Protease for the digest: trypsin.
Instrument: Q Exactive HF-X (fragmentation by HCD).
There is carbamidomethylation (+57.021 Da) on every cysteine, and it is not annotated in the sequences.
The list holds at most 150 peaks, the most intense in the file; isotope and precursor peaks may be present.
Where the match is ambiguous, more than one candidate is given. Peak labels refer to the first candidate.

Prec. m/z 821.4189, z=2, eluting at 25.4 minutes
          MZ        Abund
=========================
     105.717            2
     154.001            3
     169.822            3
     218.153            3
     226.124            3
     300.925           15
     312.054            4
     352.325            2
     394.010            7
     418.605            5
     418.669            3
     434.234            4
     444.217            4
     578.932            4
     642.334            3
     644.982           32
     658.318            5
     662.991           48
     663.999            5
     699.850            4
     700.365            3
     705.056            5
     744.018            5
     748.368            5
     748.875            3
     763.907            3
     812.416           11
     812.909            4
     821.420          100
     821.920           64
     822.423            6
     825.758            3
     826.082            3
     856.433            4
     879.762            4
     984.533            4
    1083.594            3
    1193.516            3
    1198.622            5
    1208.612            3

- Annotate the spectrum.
  218.153 = y2, 434.234 = y4, 642.334 = y6, 856.433 = y8, 984.533 = y9, 1083.594 = y10, 1198.622 = y11, 699.850 = y13^2, 763.907 = y14^2, 444.217 = b4, 658.318 = b6, 1208.612 = b11, 748.368 = b14^2, 226.124 = b2-H2O, 812.416 = prec-H2O^2, 821.420 = prec^2, 748.875 = b14^2+i, 821.920 = prec^2+i, 822.423 = prec^2+2i

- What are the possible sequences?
  DKAEDVKDVAHSEAK - almost certain, 99%

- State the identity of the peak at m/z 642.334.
  Ion y6 is the peak at m/z 642.334: the last 6 residues (AHSEAK), charge 1+.

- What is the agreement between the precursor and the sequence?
  Error +13.8 ppm vs. calculated m/z 821.4076.

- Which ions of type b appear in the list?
  b4, b6, b11 and b14.